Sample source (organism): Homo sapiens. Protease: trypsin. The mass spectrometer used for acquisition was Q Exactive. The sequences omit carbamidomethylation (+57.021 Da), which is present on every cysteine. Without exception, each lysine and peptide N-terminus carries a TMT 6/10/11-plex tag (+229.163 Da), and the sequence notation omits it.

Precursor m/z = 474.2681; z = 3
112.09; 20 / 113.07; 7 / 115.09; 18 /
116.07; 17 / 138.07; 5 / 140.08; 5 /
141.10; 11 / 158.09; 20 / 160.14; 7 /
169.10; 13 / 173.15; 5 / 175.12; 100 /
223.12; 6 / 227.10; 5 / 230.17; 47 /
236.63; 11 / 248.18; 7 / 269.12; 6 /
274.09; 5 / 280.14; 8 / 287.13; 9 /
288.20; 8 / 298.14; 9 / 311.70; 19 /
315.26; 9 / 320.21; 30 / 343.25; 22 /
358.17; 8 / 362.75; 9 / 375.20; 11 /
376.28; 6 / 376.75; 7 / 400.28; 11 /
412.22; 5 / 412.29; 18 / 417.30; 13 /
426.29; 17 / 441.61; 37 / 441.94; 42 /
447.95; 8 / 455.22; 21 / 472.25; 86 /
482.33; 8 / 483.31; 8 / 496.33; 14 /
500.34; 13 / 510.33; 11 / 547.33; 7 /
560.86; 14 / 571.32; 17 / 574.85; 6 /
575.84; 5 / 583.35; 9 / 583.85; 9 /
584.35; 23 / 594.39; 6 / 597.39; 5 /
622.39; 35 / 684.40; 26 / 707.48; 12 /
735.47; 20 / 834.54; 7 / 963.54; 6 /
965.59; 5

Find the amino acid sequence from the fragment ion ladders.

The precursor at m/z 474.2681 with charge 3+ has a neutral mass of 1419.782 Da.

y series from the C-terminal end, starting value H2O + H+ (19.018):
y1 175.12: +156.10 = R
y3 375.20: +200.08 = maybe A + E; order not shown
y4 472.25: +97.05 = P
y5 571.32: +99.07 = V
y6 684.40: +113.08 = L/I
Step from the final y ion to the whole peptide (MH+): 736.39 = an unresolved gap

b-ion series, N-terminus onward, starting at 1.007 (a proton):
b1 343.25: +342.24 = L/I with the terminal +229.16
b2 400.28: +57.03 = G

Given the precursor mass, the b ion at 400.28 and the y ion at 684.40 break bonds that are 337.12 apart: an unresolved gap

From these steps alone: LG{337.12}LVP{200.08}R. L is written for L/I.

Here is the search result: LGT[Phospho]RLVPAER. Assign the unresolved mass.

The gap of 337.12 is T[Phospho]R, calculated 337.115.
The gap of 200.08 is AE, calculated 200.080.
Calculated mass 1419.780 Da; observed 1419.782 Da.

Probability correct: 0.99
Peak assignments: 175.12 y1; 472.25 y4; 230.17 cleaved tag; 441.94 p-H3PO4^3 M+1; 441.61 p-H3PO4^3; 320.21 b4-H3PO4^2; 684.40 y6; 343.25 b1; 455.22 y4-NH3; 158.09 y1-NH3; 112.09 Imm-R-NH3; 571.32 y5; 426.29 b6-H3PO4^2; 169.10 int PA; 236.63 y4^2; 400.28 b2; 141.10 int PA-CO; 375.20 y3; 510.33 b8-H3PO4^2; 298.14 int PAE; 315.26 a1; 287.13 y2-NH3; 483.31 b3-H3PO4; 358.17 y3-NH3; 376.75 b5-H3PO4^2; 574.85 b9-H3PO4^2